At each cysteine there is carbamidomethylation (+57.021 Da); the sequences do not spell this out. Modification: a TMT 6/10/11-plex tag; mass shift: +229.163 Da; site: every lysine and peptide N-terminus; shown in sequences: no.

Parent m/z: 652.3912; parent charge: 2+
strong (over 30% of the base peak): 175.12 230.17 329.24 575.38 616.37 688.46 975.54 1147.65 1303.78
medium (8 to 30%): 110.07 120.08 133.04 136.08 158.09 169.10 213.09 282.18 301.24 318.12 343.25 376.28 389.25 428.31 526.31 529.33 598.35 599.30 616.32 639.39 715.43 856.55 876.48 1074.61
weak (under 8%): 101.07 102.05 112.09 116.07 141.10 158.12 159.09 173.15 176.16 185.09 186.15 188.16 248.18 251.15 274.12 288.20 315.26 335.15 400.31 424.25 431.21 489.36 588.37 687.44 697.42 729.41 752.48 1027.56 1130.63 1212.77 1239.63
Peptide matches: {"VVFLPALCR": 0.99}
Mods: only the fixed ones | Elemental formula: C58[13C]4H103N14[15N]O13S | Calculated monoisotopic mass: 1302.7685 Da | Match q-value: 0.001 | Protein match: Large ribosomal subunit protein eL8 (RPL7A, P62424) | Protein positions: 167-175 | Protein's organism: Homo sapiens | Precursor neutral mass: 1302.768 Da | Residues the ladder does not order: P5-A6
Annotated peaks:
175.12: y1
335.15: y2
616.32: y5
729.41: y6
876.48: y7
975.54: y8
329.24: b1
428.31: b2
575.38: b3
688.46: b4
856.55: b6
158.09: y1-NH3
318.12: y2-NH3
431.21: y3-NH3
599.30: y5-NH3
301.24: a1
400.31: a2
1303.78: precursor
282.18: LPA internal
112.09: R-NH3 immonium
120.08: F immonium
133.04: C(cam) immonium
230.17: whole tag

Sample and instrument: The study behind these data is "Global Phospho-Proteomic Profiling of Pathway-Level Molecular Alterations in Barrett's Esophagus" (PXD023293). Taxonomy: Homo sapiens. Sample conditions: material: esophageal biopsy; multiplexed: Barrett's esophagus, paired adjacent normal and non-Barrett's control biopsies. The enzyme used for digestion was trypsin. Acquired on Q Exactive HF-X. Where isotope peaks gave a fragment's charge, it was converted to its singly charged m/z.